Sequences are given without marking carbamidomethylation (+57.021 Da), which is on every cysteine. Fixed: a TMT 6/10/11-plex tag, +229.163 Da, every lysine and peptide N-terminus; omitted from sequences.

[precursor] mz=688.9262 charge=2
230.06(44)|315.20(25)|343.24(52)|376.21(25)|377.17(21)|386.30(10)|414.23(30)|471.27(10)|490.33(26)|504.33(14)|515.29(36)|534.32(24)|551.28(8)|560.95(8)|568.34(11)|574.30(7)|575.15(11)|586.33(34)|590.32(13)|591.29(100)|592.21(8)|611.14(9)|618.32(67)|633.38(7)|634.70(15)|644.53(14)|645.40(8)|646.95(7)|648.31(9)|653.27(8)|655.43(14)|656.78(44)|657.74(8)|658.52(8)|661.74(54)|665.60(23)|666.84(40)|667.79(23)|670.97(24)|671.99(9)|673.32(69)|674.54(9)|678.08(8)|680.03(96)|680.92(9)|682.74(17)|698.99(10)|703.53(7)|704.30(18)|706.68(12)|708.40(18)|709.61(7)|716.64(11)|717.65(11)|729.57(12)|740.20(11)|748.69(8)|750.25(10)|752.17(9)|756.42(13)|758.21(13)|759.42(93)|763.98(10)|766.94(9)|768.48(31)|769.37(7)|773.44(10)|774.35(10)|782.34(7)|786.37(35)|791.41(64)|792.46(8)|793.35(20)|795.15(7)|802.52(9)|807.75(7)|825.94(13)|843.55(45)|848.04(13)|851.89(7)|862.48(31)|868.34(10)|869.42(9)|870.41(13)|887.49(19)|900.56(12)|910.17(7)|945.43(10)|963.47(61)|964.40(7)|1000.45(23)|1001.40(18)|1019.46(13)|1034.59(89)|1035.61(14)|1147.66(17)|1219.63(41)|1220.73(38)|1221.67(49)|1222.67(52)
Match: IATASIGGTK, 0.99
Modifications: only the fixed ones
Formula: C55[13C]8H111N13[15N]2O18
Theoretical neutral mass: 1375.8441 Da
Protein match: Intermembrane lipid transfer protein VPS13D (VPS13D, Q5THJ4)
Taxon: Homo sapiens
Measured neutral mass: 1375.838 Da
Residues the ladder does not order: none
Ion assignments: {"315.20": "a1", "343.24": "b1", "376.21": "y1", "386.30": "a2", "414.23": "b2", "515.29": "b3", "534.32": "y3", "568.34": "b4-18", "574.30": "y4-17", "586.33": "b4", "591.29": "y4", "592.21": "y4 13C", "655.43": "b5-18", "673.32": "b5", "680.03": "parent-18(2+)", "704.30": "y5", "768.48": "b6-18", "769.37": "b6-18 13C", "773.44": "y6-18", "786.37": "b6", "791.41": "y6", "792.46": "y6 13C", "843.55": "b7", "862.48": "y7", "900.56": "b8", "963.47": "y8", "964.40": "y8 13C", "1034.59": "y9", "1035.61": "y9 13C"}

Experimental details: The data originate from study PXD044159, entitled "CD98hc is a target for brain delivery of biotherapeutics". The biological material was derived from Homo sapiens. For digestion, trypsin was used. For these measurements the instrument was Orbitrap Fusion and fragmentation was done by CID. The fragment scans are low resolution (about ±0.5 m/z).